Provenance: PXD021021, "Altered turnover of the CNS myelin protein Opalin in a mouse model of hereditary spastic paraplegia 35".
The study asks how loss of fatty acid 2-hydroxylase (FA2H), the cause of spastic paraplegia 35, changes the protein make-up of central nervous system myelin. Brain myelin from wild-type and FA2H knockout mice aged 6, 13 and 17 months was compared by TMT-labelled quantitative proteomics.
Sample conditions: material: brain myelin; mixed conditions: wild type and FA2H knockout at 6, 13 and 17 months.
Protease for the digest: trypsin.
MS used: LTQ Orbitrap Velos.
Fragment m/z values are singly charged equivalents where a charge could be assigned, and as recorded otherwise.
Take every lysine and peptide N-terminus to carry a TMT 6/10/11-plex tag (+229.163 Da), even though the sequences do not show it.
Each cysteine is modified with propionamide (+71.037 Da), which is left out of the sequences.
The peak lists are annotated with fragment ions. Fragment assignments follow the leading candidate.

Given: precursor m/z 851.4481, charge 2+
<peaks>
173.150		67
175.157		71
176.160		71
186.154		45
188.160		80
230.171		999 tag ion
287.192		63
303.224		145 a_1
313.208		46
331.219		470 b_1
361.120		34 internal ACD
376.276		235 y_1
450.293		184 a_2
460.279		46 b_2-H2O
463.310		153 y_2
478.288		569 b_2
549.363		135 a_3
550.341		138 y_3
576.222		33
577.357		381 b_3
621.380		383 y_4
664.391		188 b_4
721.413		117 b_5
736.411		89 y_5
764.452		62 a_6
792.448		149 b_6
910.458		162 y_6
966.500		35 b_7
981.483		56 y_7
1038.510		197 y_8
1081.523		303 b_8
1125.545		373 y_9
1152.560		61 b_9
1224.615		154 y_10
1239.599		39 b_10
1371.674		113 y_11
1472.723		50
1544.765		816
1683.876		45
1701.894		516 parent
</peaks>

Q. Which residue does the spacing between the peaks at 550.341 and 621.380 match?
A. Subtraction gives 71.039, which matches the residue mass of alanine (A) (71.037).

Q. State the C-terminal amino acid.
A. The residue is lysine (K).

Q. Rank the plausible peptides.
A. TFVSGACDASSK
Assignment confidence: near certain, 99%

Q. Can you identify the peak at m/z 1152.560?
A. m/z 1152.560 represents b_9, namely the first 9 residues (TFVSGACDA), charge 1+.